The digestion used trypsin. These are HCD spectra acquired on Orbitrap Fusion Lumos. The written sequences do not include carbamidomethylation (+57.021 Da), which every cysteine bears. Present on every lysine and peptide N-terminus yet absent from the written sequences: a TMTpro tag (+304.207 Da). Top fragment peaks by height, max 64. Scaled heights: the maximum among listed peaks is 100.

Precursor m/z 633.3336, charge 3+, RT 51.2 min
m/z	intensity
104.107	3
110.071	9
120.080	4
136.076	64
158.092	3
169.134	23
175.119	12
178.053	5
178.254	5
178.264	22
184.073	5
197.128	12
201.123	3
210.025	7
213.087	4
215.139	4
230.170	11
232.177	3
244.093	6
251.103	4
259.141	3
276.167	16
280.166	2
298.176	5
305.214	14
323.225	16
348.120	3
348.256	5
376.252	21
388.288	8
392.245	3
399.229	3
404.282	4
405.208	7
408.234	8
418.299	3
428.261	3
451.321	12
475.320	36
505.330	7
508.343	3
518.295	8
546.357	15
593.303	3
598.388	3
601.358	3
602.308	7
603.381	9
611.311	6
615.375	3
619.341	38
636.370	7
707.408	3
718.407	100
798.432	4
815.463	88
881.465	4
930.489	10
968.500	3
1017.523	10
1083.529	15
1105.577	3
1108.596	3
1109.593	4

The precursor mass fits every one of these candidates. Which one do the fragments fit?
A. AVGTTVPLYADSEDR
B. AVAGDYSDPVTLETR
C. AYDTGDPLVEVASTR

B, peptide AVAGDYSDPVTLETR. The counts of b and y ions that match are 3 for A, 17 for B and 3 for C.

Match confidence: very high
Annotated peaks:
718.407,b5
815.463,y7
136.076,immonium Y
619.341,y5
475.320,b2
169.134,PV-CO internal
376.252,b1
276.167,y2
1083.529,b8
546.357,b3
305.214,cleaved tag
175.119,y1
197.128,PV internal
930.489,y8
1017.523,y9
603.381,b4
518.295,y4
408.234,y7 2+
405.208,y3
244.093,AGD internal
298.176,PVT internal
348.256,a1
251.103,YS internal
881.465,b6
798.432,y7-NH3
215.139,TL internal
213.087,DP internal
158.092,y1-NH3
968.500,b7
259.141,y2-NH3
399.229,y7-H2O 2+
201.123,VT internal
280.166,PVT-H2O internal